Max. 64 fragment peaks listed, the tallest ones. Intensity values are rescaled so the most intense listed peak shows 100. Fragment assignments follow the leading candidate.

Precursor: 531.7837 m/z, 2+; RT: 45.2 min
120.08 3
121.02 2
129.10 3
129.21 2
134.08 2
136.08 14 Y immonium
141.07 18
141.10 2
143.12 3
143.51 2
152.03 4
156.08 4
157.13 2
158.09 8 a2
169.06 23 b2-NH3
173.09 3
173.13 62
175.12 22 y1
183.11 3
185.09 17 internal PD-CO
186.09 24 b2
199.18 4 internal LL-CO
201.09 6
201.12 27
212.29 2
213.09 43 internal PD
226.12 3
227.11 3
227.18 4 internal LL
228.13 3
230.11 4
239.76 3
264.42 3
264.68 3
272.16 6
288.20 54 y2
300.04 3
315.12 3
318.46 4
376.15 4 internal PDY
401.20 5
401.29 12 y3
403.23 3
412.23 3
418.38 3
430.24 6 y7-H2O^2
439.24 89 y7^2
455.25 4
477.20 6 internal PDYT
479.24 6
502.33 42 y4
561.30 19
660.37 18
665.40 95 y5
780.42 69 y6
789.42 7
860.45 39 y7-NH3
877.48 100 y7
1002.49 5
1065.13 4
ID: ANPDYTLLR [firm, 99%]
Mods: none
Chemical formula: C47H75N13O15
Theoretical neutral mass: 1061.5506 Da
Mass error: +2.2 ppm
Explained intensity: 72%
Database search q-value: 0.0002
Organism: Candidatus Thiodictyon
Precursor neutral mass: 1061.553 Da

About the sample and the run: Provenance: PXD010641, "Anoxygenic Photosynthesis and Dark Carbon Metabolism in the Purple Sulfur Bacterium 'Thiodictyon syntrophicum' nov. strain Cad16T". The sample was prepared from Candidatus Thiodictyon syntrophicum str. Cad16. Sample details: strain: Cad16T; genome: GCA_002813775.1; material: cells from in situ dialysis bag culture; medium: autotrophic Pfennig's medium II; setting: Lake Cadagno chemocline, in situ. The protease here was trypsin. Instrument used: Q Exactive. Fragmentation used: HCD.